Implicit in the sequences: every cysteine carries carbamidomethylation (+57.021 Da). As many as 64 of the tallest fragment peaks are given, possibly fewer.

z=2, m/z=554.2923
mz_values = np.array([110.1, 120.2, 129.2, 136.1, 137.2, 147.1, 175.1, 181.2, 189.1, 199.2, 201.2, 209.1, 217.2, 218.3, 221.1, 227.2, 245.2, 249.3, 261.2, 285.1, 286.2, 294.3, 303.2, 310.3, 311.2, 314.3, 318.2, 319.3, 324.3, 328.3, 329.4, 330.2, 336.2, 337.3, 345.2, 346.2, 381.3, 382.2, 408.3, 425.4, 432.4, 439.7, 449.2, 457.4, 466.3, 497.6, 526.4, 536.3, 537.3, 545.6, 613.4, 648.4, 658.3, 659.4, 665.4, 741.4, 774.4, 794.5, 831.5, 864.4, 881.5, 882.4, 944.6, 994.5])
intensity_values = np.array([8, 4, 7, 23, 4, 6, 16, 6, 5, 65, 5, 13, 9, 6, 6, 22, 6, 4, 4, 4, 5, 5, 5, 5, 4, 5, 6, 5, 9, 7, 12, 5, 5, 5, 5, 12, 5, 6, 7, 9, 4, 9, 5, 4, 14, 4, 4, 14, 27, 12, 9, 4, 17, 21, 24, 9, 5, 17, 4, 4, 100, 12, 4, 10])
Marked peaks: 175.1: y(1) +R, 303.2: y(2) +Q, 466.3: y(3) +Y, 537.3: y(4) +A, 665.4: y(5) +Q, 794.5: y(6) +E, 881.5: y(7) +S, 994.5: y(8) +L, 227.2: b(2) +LL, 314.3: b(3) +S, 285.1: y(2)-H2O, 449.2: y(3)-NH3, 648.4: y(5)-NH3, 864.4: y(7)-NH3, 209.1: b(2)-H2O, 199.2: a(2), 545.6: parent-H2O++, 136.1: imm. Y, 882.4: y(7) 13C
Possible sequences:
#1 LLSEQAYQR (secure)
Elemental formula: C48H78N14O16
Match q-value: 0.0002

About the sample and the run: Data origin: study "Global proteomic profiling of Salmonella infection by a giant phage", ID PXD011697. Organism of origin: Salmonella phage SPN3US. Sample details: material: cells; medium: M9CA medium with glucose. For digestion, trypsin was used. Analysis was carried out on Orbitrap Fusion Lumos. The fragment scans are low resolution (about ±0.5 m/z).